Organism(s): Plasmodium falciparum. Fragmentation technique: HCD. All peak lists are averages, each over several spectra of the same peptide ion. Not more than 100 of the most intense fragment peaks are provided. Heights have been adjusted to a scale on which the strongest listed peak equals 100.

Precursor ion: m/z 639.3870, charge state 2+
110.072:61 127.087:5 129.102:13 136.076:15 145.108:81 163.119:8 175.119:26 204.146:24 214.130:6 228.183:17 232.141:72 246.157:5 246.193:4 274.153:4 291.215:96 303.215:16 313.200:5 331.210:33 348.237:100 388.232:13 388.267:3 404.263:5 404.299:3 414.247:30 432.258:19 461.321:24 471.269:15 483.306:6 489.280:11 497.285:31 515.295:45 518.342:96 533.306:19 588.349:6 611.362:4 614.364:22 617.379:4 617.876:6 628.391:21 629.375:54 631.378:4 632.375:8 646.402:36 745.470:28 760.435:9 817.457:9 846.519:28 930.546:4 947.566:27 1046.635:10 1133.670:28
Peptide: [iTRAQ4plex]-SVTTVQGLGK[iTRAQ4plex] (confidence 99%)
Modified residues: an iTRAQ 4-plex tag on the N-terminus and an iTRAQ 4-plex tag on K10; Theoretical neutral mass: 1276.7594 Da; Matched intensity: 74%; Cleavages seen: 9 of 9
Marked peaks: 145.108 [whole tag], 204.146 [a1+], 232.141 [b1+], 291.215 [y1+], 303.215 [a2+], 313.200 [b2-H2O+], 331.210 [b2+], 348.237 [y2+], 404.263 [a3+], 414.247 [b3-H2O+], 432.258 [b3+], 461.321 [y3+], 515.295 [b4-H2O+], 518.342 [y4+], 533.306 [b4+], 614.364 [b5-H2O+], 629.375 [y5-NH3+], 632.375 [b5+], 646.402 [y5+], 745.470 [y6+], 760.435 [b6+], 817.457 [b7+], 846.519 [y7+], 930.546 [b8+], 947.566 [y8+], 1046.635 [y9+]